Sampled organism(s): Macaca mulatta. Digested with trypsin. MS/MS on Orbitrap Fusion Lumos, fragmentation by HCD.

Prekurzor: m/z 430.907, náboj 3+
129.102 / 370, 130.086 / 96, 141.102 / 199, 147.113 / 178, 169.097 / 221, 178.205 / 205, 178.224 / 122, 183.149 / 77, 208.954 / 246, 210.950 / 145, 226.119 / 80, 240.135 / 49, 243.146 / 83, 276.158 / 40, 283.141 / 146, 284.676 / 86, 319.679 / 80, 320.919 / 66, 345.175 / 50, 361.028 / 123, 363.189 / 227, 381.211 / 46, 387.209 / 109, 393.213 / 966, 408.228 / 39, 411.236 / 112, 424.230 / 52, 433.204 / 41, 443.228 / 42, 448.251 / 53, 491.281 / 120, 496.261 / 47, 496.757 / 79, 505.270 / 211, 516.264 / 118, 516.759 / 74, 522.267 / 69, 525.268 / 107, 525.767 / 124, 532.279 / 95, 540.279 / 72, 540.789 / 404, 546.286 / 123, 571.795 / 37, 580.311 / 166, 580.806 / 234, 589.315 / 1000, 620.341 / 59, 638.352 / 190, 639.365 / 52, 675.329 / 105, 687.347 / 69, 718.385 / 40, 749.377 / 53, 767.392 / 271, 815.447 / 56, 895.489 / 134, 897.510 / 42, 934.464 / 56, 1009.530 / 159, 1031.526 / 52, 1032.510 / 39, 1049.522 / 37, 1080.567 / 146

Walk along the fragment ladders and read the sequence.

The neutral mass calculated from the precursor m/z 430.907 and charge 3+ is 1289.699 Da.

Beginning at water plus a proton (19.018), read the y ions from the C-terminus:
y1 147.113: +128.095 = K
y2 276.158: +129.045 = E
y3 363.189: +87.031 = S
y4 491.281: +128.092 = K
y5 638.352: +147.071 = F
y6 767.392: +129.040 = E
y7 895.489: +128.097 = K
y8 1009.530: +114.041 = N
y9 1080.567: +71.037 = A
Remainder from the last y ion to MH+: 210.14 = tentatively L/I + P, order unknown

Putting the steps together: {210.14}ANKEFKSEK. This is not a full sequence.

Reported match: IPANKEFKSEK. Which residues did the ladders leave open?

210.14 Da is IP, whose residues add up to 210.137.
Whole peptide: calculated 1289.698 Da, measured 1289.699.

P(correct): 0.99
Assignments: [(589.315, "y_10^2"), (393.213, "y_10^3"), (540.789, "y_9^2"), (129.102, "y_1-18"), (767.392, "y_6"), (580.806, "y_10-17^2"), (363.189, "y_3"), (169.097, "int PA"), (505.270, "y_8^2"), (141.102, "int PA-28"), (638.352, "y_5"), (147.113, "y_1"), (580.311, "y_10-18^2"), (1009.530, "y_8"), (283.141, "int PAN"), (1080.567, "y_9"), (895.489, "y_7"), (491.281, "y_4"), (411.236, "int PANK"), (130.086, "y_1-17"), (532.279, "y_9-17^2"), (243.146, "int NK"), (319.679, "y_5^2"), (496.757, "y_8-17^2"), (183.149, "a_2"), (540.279, "int PANKE"), (687.347, "int PANKEF"), (620.341, "y_5-18"), (749.377, "y_6-18"), (448.251, "y_7^2"), (345.175, "y_3-18"), (496.261, "y_8-18^2"), (443.228, "int ANKE"), (276.158, "y_2")]